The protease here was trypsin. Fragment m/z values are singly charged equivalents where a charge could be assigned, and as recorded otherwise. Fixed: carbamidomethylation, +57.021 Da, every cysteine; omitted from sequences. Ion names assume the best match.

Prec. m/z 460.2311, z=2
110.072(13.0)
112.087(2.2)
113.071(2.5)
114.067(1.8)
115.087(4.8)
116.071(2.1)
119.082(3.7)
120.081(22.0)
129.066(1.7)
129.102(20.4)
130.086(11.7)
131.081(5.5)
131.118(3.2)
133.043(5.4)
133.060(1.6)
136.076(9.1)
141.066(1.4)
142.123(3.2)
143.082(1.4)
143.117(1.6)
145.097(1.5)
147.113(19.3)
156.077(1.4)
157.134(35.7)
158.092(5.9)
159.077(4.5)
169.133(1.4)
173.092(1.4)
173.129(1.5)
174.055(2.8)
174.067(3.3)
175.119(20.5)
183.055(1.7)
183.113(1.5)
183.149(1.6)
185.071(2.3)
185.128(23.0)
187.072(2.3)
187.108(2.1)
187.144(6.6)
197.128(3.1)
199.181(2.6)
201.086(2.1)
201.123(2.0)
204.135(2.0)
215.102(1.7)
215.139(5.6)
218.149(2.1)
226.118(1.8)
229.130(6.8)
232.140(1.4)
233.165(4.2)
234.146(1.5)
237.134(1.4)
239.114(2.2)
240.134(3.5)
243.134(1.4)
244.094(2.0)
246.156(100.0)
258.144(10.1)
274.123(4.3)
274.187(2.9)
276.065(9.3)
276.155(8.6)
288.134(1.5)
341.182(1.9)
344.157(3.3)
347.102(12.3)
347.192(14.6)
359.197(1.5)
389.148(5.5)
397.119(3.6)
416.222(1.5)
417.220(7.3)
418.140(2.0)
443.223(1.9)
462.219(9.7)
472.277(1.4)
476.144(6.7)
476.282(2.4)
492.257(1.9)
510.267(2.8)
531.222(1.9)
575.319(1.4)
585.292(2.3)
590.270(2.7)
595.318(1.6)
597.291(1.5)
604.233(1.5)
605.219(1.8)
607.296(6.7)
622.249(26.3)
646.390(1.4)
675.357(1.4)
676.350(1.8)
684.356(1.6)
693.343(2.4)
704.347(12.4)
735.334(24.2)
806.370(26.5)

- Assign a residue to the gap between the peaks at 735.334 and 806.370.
  The match is alanine (A): gap 71.036, residue mass 71.037.

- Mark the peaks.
  147.113: y1 | 276.155: y2 | 347.192: y3 | 462.219: y4 | 622.249: y5 | 735.334: y6 | 806.370: y7 | 185.128: b2 | 129.102: y1-H2O | 130.086: y1-NH3 | 258.144: y2-H2O | 605.219: y5-NH3 | 157.134: a2 | 347.102: CDA internal | 389.148: ICD internal | 476.144: CDAE internal | 133.043: immonium C(cam)

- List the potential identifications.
  IAICDAEK 0.85; IALCDAEK 0.15
The I/L forms fit the peaks equally well.